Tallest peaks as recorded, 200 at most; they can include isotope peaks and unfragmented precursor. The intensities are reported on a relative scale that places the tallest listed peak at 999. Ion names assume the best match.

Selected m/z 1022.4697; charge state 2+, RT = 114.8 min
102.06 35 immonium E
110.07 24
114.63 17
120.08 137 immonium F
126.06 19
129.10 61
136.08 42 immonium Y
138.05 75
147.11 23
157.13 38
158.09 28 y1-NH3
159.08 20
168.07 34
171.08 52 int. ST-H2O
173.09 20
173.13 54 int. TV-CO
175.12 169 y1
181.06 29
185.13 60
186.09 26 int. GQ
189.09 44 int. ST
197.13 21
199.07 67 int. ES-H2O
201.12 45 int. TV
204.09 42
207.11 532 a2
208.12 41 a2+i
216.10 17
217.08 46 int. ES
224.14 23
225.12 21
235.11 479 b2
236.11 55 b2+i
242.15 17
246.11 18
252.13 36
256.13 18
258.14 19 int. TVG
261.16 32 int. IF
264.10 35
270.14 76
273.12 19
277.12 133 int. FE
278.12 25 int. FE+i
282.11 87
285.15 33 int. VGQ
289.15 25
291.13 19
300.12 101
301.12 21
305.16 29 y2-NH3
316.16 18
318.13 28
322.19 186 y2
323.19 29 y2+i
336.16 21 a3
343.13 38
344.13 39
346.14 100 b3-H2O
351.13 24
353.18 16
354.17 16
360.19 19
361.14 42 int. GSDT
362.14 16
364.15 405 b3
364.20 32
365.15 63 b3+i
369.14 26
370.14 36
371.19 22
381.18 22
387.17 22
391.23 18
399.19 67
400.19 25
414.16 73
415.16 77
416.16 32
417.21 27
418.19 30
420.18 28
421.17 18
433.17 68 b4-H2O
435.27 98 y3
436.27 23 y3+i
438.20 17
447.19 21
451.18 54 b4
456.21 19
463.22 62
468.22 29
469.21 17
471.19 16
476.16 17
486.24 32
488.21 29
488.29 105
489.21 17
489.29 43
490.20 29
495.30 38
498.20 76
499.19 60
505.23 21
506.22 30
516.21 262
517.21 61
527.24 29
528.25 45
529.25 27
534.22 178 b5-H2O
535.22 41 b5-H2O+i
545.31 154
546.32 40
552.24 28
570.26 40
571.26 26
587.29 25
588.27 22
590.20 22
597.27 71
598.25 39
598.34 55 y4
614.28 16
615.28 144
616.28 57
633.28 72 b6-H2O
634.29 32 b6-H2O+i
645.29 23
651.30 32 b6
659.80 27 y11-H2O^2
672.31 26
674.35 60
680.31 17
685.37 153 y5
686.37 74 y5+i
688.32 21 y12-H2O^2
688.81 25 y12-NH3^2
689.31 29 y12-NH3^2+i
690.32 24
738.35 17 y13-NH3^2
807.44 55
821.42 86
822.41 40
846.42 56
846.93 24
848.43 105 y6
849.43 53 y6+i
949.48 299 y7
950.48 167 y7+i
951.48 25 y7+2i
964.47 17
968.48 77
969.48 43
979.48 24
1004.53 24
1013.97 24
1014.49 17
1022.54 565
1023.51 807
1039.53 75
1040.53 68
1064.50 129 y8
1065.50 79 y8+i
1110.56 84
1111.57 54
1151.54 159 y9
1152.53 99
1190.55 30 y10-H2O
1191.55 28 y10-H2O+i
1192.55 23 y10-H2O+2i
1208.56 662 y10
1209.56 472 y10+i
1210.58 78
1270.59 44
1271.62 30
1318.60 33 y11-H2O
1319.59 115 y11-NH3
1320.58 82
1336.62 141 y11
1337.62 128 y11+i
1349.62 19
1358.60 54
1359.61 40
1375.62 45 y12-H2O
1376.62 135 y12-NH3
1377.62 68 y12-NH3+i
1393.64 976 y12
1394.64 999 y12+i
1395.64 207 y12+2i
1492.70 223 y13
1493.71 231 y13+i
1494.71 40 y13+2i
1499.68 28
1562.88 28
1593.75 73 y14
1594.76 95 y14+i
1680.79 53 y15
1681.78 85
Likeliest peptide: SFESTVGQGSDTYSYIFR
Posterior probability: 0.99
Modified residues: none
Precursor error: +1.3 ppm
Backbone bonds with an ion: 16 of 17
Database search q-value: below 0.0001
Order not shown by the fragments: S1-F2

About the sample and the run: Source species: Mus musculus. The sample: genotype: wild type; material: bladder; extract: integral membrane fraction (carbonate-extracted); time: adult. Protease: trypsin.